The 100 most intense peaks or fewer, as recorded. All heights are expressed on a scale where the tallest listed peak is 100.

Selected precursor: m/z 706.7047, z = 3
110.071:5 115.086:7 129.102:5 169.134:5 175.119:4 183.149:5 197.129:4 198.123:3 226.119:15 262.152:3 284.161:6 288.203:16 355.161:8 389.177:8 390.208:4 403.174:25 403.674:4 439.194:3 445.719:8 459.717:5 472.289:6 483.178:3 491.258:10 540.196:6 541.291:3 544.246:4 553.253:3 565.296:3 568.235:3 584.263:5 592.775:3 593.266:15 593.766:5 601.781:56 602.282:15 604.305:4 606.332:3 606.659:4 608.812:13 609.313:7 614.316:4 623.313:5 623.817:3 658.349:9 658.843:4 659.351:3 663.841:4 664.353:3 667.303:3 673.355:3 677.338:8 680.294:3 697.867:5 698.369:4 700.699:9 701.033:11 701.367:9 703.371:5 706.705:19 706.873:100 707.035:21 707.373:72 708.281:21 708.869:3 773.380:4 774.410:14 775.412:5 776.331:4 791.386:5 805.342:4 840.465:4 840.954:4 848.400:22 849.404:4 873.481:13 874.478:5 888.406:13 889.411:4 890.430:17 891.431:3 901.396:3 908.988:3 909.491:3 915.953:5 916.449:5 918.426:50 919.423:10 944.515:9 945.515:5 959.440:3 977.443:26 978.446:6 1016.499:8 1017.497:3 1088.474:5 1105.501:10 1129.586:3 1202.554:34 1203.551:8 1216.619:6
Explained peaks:
707.035: precursor 3+ 13C
706.705: precursor 3+
288.203: y2
774.410: y7
873.481: y8
701.033: precursor-H2O 3+ 13C
944.515: y9
700.699: precursor-H2O 3+
701.367: precursor-H2O 3+ 13C2
703.371: y6
110.071: immonium H
623.313: b11 2+
775.412: y7 13C
916.449: b17 2+ 13C
915.953: b17 2+
874.478: y8 13C
945.515: y9 13C
663.841: b12-H2O 2+
175.119: y1
840.465: y15 2+
614.316: b11-H2O 2+
604.305: y5
568.235: b5
908.988: y16 2+
623.817: b11 2+ 13C
541.291: y10 2+
909.491: y16 2+ 13C
667.303: b6
439.194: b4
Rank 1: ETAHEVIKEHAVAVSNDLR [0.99]
Mods: none; Mass error: +2.7 ppm; Bond coverage: 12 of 18; Protein: Adenylosuccinate lyase (Amuc_1941, B2UNN8); Position in protein: 386-404; Species: Akkermansia muciniphila; Order not shown by the fragments: E1-A3, I7-E9, S15-D17

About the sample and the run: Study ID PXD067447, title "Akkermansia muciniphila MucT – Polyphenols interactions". Organism of origin: Akkermansia muciniphila ATCC BAA-835. Experimental condition: strain: MucT (ATCC BAA-835); material: cells; medium: basal medium; treatment: vehicle control; time: 21 h. Protein cleavage by trypsin. MS/MS on Orbitrap Exploris 480, fragmentation by HCD.